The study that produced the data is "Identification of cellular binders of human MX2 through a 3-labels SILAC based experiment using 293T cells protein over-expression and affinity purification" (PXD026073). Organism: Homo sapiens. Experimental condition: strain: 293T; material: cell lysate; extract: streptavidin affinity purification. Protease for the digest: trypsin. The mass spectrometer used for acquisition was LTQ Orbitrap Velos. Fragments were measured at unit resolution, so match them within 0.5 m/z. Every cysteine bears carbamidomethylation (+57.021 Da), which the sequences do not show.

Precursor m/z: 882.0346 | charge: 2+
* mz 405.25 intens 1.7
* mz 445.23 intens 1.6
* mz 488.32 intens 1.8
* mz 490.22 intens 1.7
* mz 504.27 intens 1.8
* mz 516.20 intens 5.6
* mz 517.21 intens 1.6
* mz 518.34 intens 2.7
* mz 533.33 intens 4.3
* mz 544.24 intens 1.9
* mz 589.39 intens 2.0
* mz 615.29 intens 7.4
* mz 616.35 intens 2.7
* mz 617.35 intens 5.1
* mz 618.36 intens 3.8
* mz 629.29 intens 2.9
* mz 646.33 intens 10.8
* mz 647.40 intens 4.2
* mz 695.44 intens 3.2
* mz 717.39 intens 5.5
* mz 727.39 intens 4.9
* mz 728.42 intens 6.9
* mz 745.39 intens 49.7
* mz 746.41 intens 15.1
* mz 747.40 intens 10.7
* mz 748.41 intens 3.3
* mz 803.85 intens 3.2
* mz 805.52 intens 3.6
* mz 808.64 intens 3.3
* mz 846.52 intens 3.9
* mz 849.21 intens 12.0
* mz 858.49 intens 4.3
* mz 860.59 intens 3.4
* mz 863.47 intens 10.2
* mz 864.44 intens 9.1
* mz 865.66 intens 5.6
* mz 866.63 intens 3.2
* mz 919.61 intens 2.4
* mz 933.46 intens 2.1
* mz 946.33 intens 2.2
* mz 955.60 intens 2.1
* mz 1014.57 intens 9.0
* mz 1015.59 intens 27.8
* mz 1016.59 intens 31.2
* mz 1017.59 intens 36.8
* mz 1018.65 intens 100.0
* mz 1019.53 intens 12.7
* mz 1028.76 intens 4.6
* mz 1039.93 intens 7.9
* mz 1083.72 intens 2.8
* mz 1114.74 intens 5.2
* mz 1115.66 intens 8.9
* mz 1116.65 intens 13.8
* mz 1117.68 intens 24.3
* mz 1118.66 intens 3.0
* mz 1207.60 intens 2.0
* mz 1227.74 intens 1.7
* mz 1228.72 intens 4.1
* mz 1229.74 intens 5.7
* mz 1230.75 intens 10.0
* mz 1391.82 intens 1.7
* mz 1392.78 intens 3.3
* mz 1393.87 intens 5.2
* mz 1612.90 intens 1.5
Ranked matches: {"GALQYLVPILTQTLTK[+4.0251]": 0.90}
PTMs: a SILAC label on K16
Precursor error: +0.2 ppm
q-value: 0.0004
From protein: Importin subunit beta-1 (KPNB1, Q14974)
Location: 317-332
Measured neutral mass: 1762.055 Da
Peaks accounted for: 695.44 [y(6)], 1018.65 [y(9) +PIL], 1117.68 [y(10) +V], 1230.75 [y(11) +L], 1393.87 [y(12) +Y], 533.33 [b(5)], 646.33 [b(6) +L], 745.39 [b(7) +V], 955.60 [b(9) +PI], 1612.90 [b(15)], 516.20 [b(5)-NH3], 629.29 [b(6)-NH3], 727.39 [b(7)-H2O], 728.42 [b(7)-NH3], 717.39 [a(7)], 517.21 [b(5)-NH3 iso1], 647.40 [b(6) iso1], 746.41 [b(7) iso1], 1019.53 [y(9) iso1], 1118.66 [y(10) iso1]